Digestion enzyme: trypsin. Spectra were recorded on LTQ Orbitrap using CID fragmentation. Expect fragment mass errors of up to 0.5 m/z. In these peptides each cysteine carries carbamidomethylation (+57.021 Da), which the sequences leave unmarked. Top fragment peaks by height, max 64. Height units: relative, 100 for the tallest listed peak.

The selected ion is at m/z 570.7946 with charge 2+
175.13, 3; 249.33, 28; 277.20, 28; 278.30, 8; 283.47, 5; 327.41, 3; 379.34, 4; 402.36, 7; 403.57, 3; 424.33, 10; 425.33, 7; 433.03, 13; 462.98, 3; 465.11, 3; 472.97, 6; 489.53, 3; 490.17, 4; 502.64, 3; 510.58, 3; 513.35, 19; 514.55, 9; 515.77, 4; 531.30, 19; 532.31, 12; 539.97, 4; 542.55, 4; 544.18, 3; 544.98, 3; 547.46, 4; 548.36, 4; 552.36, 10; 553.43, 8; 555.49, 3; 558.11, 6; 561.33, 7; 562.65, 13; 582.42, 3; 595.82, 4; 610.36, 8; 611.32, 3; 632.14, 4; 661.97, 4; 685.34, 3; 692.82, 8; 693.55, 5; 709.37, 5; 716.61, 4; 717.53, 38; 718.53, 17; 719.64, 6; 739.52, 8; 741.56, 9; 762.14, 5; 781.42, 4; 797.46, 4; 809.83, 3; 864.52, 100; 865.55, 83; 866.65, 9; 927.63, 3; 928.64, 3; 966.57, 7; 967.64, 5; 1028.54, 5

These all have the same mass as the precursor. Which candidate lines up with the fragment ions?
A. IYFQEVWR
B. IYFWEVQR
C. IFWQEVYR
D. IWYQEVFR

Choice B (IYFWEVQR). Per candidate, the matched b and y ions number 9 for A, 12 for B, 4 for C and 4 for D.

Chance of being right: 0.99
Fragment assignments: 175.13 = y1 | 402.36 = y3 | 531.30 = y4 | 717.53 = y5 | 864.52 = y6 | 433.03 = y6(2+) | 277.20 = b2 | 424.33 = b3 | 610.36 = b4 | 739.52 = b5 | 966.57 = b7 | 513.35 = y4-H2O | 249.33 = a2 | 582.42 = a4 | 562.65 = prec-NH3(2+) | 514.55 = y4-H2O isotope | 611.32 = b4 isotope | 718.53 = y5 isotope | 967.64 = b7 isotope